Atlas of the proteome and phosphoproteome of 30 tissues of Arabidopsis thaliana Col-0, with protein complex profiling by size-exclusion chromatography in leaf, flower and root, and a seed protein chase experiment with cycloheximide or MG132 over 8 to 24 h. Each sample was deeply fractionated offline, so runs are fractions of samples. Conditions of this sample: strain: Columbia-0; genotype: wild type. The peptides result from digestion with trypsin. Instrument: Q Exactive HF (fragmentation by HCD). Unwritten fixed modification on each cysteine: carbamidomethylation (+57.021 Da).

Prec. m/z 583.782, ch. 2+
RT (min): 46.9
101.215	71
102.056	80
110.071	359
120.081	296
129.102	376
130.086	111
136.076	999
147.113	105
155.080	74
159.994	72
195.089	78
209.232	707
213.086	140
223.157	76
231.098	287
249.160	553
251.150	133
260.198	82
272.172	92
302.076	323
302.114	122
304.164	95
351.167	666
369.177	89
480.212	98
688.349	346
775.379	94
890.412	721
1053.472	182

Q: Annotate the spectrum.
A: 102.056 immonium E, 129.102 y1-H2O, 130.086 y1-NH3, 136.076 immonium Y, 147.113 y1, 249.160 a2, 260.198 y2, 688.349 y6, 775.379 y7, 890.412 y8, 1053.472 y9

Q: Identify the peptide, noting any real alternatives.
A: {"IYDSPESDLK": "99%"}

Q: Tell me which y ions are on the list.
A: y1, y2, y6, y7, y8 and y9.

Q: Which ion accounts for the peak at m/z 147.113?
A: The peak at m/z 147.113 comes from y1, that is, the last residue (K), charge 1+.